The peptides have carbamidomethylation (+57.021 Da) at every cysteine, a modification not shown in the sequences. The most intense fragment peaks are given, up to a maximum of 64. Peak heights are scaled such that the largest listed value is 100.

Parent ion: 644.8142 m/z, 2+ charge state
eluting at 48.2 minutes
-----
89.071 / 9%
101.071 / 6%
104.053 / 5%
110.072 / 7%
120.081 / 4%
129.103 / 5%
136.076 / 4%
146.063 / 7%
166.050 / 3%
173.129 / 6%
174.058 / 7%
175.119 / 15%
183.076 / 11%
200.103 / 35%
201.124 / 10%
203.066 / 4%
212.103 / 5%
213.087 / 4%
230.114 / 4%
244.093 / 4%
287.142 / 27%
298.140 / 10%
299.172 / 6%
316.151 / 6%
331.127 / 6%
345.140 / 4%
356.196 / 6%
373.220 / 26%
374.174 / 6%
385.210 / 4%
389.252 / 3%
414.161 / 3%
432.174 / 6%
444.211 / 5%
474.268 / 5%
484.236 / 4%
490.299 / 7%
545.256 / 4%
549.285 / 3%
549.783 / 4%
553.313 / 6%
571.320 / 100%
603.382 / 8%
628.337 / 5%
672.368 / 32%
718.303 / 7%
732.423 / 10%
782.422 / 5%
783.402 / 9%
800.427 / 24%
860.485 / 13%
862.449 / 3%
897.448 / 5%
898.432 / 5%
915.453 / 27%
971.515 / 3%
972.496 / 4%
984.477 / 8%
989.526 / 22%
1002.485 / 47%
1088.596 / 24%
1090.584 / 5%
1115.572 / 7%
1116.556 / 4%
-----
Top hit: [+42.0106]-MLSDQTPTPTR [high, 99%]
Modifications: acetylation on the N-terminus; Chemical formula: C53H89N15O20S; Precursor error: +0.7 ppm; Matched intensity: 69%; Backbone bonds with an ion: 9 of 10; Precursor neutral mass: 1287.614 Da
Interpreted peaks:
101.071: imm Q
104.053: imm M
146.063: a1
173.129: internal LS-CO
174.058: b1
175.119: y1
201.124: internal LS
203.066: internal SD
212.103: internal QT-H2O
230.114: internal QT
244.093: internal DQ
287.142: b2
298.140: internal LSD-H2O
316.151: internal LSD
331.127: internal SDQ
345.140: internal DQT
356.196: y3-NH3
373.220: y3
374.174: b3
432.174: internal SDQT
444.211: internal LSDQ
474.268: y4
549.285: y10-H2O(2+)
549.783: y10-H2O(2+) isotope
553.313: y5-H2O
571.320: y5
672.368: y6
718.303: b6
782.422: y7-H2O
783.402: y7-NH3
800.427: y7
897.448: y8-H2O
898.432: y8-NH3
915.453: y8
984.477: y9-H2O
1002.485: y9
1115.572: y10

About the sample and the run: The sample was sourced from Homo sapiens. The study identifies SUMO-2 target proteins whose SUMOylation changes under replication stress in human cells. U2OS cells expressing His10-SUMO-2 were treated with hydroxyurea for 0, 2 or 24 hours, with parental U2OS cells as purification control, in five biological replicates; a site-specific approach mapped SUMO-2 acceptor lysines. Recorded for this sample: strain: U2OS; treatment: hydroxyurea; time: 24 h; extract: His10-SUMO-2 conjugate purification (denaturing). For these spectra the fragmentation method was HCD.